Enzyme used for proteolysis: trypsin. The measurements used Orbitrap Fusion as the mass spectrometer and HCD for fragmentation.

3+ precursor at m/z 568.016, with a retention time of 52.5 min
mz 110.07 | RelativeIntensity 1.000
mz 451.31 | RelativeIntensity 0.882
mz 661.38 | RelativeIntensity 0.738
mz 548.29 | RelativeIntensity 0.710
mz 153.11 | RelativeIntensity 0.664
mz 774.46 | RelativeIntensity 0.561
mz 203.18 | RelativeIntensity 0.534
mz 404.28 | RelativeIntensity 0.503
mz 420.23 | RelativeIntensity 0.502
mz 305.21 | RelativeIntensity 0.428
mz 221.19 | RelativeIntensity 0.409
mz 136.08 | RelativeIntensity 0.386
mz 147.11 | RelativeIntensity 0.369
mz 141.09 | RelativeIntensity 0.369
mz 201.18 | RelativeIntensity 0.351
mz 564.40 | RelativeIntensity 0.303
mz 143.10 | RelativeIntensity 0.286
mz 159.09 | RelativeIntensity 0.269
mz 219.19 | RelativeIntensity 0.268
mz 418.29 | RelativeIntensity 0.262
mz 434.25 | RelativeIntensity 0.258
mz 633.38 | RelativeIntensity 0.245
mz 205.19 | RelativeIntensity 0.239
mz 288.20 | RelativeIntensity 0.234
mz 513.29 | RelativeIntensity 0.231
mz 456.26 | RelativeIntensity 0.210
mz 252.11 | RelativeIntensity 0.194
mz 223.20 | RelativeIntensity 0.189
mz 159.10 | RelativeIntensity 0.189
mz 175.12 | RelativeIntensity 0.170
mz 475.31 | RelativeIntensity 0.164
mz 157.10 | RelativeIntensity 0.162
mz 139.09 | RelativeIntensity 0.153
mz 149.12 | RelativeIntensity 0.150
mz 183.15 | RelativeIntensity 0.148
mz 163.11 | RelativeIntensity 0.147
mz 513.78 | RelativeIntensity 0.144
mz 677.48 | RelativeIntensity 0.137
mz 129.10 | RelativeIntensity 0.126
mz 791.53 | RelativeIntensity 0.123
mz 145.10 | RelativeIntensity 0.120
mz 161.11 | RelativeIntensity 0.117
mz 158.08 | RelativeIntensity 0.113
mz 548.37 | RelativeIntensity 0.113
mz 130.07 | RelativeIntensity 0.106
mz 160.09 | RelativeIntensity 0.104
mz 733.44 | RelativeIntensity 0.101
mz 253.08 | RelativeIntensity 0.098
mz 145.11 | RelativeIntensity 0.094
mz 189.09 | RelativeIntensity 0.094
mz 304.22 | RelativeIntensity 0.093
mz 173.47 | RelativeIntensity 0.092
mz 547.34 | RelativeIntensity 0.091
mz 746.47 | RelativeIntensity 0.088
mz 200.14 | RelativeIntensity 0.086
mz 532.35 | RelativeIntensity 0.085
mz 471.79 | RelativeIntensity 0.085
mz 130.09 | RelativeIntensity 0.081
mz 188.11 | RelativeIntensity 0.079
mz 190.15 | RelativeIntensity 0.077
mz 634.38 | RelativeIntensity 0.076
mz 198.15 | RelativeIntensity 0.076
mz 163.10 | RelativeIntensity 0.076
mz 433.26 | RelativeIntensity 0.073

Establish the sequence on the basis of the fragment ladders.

Charge 3+ and m/z 568.016 put the neutral mass of the precursor at 1701.026 Da.

Take water plus a proton (19.018) as the start and read the y series from the C-terminus:
y1 451.31: +432.29 = K(+304.21)
y2 564.40: +113.09 = L/I
y3 677.48: +113.08 = L/I
y4 791.53: +114.05 = N
Remaining mass between the last y ion and MH+: 910.50 = residues left unassigned

Reading the b ions from the N-terminus, with a proton (1.007) as the start:
b1 420.23: +419.22 = D with the terminal +304.21
b2 548.29: +128.06 = Q
b3 661.38: +113.09 = L/I
b4 774.46: +113.08 = L/I

Joining the ladders at b 774.46 and y 791.53: 137.05 = H

For the matched peptide, (itraq8)-DQLIHNLLK(itraq8), the calculated mass is 1701.040 Da. Caveat: nothing in these steps tells L from I.

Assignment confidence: 99%
Identified fragments:
mz,ion
110.07,imm H
420.23,b1
451.31,y1
456.26,b5(2+)
513.29,b6(2+)
548.29,b2
564.40,y2
633.38,a3
661.38,b3
677.48,y3
774.46,b4
791.53,y4